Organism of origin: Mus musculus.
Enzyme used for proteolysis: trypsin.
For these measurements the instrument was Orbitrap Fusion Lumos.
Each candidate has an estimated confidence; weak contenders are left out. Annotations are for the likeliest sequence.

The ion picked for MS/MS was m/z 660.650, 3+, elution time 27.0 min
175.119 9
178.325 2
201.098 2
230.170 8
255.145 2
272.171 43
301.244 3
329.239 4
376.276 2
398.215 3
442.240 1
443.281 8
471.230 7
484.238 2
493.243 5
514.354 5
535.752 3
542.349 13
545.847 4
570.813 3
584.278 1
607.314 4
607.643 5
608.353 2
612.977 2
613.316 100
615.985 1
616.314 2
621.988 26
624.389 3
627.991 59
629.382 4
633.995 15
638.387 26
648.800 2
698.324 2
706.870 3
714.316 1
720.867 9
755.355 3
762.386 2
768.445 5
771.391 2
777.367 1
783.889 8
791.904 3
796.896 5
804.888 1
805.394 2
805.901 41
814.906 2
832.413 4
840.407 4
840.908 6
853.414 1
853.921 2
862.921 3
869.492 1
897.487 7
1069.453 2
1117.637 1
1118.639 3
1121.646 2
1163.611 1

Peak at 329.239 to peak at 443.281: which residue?
Observed difference: 114.042. Matching residue: asparagine (N). Residue mass: 114.043.

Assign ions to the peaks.
175.119 y1 | 230.170 intact tag | 255.145 y2-NH3 | 272.171 y2 | 301.244 a1 | 329.239 b1 | 442.240 y4-H3PO4 | 443.281 b2 | 493.243 y9-H3PO4 2+ | 514.354 a3 | 542.349 b3 | 570.813 b8 2+ | 627.991 precursor-H3PO4 3+ | 720.867 b11 2+ | 762.386 b12-H2O 2+ | 768.445 b5 | 771.391 b12 2+ | 777.367 y14-H3PO4 2+ | 805.901 b13-H3PO4 2+ | 869.492 a6 | 897.487 b6

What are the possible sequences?
1. (+229.16)-VNVPEESRNGETS(+79.97)PR 0.98